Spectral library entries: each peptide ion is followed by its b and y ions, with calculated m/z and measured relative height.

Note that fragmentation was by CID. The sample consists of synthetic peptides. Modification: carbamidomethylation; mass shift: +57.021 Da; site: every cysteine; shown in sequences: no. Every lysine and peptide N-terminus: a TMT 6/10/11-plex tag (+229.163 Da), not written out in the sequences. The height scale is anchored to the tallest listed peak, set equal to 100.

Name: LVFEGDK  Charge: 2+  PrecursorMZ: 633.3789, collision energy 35
```text
[343.254,54] = b1;
[376.276,98] = y1;
[442.323,51] = b2;
[491.303,4] = y2;
[548.324,51] = y3;
[589.391,21] = b3;
[677.367,22] = y4;
[718.434,37] = b4;
[775.455,6] = b5;
[824.435,79] = y5;
[890.482,100] = b6;
[923.504,74] = y6
```

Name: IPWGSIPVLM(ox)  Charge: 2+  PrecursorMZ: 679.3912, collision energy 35
```text
[279.137,9] = y2;
[343.254,7] = b1;
[475.258,87] = y4;
[588.343,2] = y5;
[626.386,2] = b3;
[732.396,2] = y7;
[770.440,2] = b5;
[883.524,100] = b6;
[1015.528,10] = y9;
[1079.645,13] = b8;
[1192.729,9] = b9
```

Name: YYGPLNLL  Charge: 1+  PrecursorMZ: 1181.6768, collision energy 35
```text
[393.234,14] = b1;
[556.297,32] = b2;
[569.366,5] = y5;
[613.318,29] = b3;
[626.387,2] = y6;
[710.371,4] = b4;
[789.451,10] = y7;
[823.455,27] = b5;
[937.498,89] = b6;
[1050.582,100] = b7
```

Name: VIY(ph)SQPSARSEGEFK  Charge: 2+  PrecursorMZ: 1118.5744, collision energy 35
```text
[329.239,10] = b1;
[376.276,37] = y1;
[442.323,30] = b2;
[523.344,47] = y2;
[541.296,1] = y7^2+;
[652.387,2] = y3;
[656.337,7] = b9^2+;
[668.857,10] = y10^2+;
[685.352,15] = b3;
[709.408,97] = y4;
[732.886,6] = y11^2+;
[764.374,7] = b11^2+;
[772.384,18] = b4;
[776.402,19] = y12^2+;
[792.885,4] = b12^2+;
[838.451,25] = y5;
[857.406,13] = b13^2+;
[897.917,19] = y13^2+;
[900.443,61] = b5;
[925.483,46] = y6;
[954.459,57] = y14^2+;
[997.496,16] = b6;
[1081.584,35] = y7;
[1084.528,24] = b7;
[1152.621,23] = y8;
[1155.565,5] = b8;
[1239.653,12] = y9;
[1311.666,20] = b9;
[1336.706,100] = y10;
[1398.698,9] = b10;
[1464.764,11] = y11;
[1527.741,45] = b11;
[1551.797,14] = y12;
[1584.762,8] = b12;
[1713.805,34] = b13;
[1794.826,9] = y13;
[1860.873,19] = b14;
[1907.910,9] = y14
```

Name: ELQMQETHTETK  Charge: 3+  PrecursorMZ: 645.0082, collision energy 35
```text
[239.165,9] = y2^2+;
[359.213,7] = b1;
[376.276,15] = y1;
[422.740,19] = y5^2+;
[472.297,8] = b2;
[473.264,21] = y6^2+;
[477.323,45] = y2;
[537.785,3] = y7^2+;
[600.355,55] = b3;
[601.814,11] = y8^2+;
[606.366,56] = y3;
[613.805,14] = b8^2+;
[664.329,22] = b9^2+;
[667.335,3] = y9^2+;
[707.414,100] = y4;
[728.851,13] = b10^2+;
[731.396,20] = b4;
[779.374,9] = b11^2+;
[787.906,8] = y11^2+;
[844.473,19] = y5;
[859.455,20] = b5;
[945.520,6] = y6;
[988.497,48] = b6;
[1074.563,3] = y7;
[1089.545,36] = b7
```

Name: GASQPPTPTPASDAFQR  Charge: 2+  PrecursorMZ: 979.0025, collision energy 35
```text
[287.192,2] = b1;
[358.229,8] = b2;
[445.261,12] = b3;
[446.220,3] = y8^2+;
[450.246,1] = y3;
[521.283,36] = y4;
[545.270,19] = y10^2+;
[573.319,70] = b4;
[636.310,2] = y5;
[670.372,7] = b5;
[692.846,23] = y13^2+;
[723.342,5] = y6;
[767.425,1] = b6;
[794.379,2] = y7;
[868.473,19] = b7;
[891.432,21] = y8;
[992.480,1] = y9;
[1066.573,9] = b9;
[1089.532,28] = y10;
[1190.580,7] = y11;
[1234.663,3] = b11;
[1287.633,15] = y12;
[1321.695,1] = b12;
[1384.686,100] = y13;
[1436.722,27] = b13;
[1507.759,2] = b14;
[1512.744,2] = y14;
[1599.776,5] = y15;
[1654.827,2] = b15;
[1670.813,1] = y16;
[1782.886,6] = b16
```

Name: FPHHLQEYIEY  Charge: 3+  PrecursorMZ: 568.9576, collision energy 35
```text
[182.081,6] = y1;
[311.124,3] = y2;
[641.333,6] = b8^2+;
[697.875,25] = b9^2+;
[762.396,100] = b10^2+
```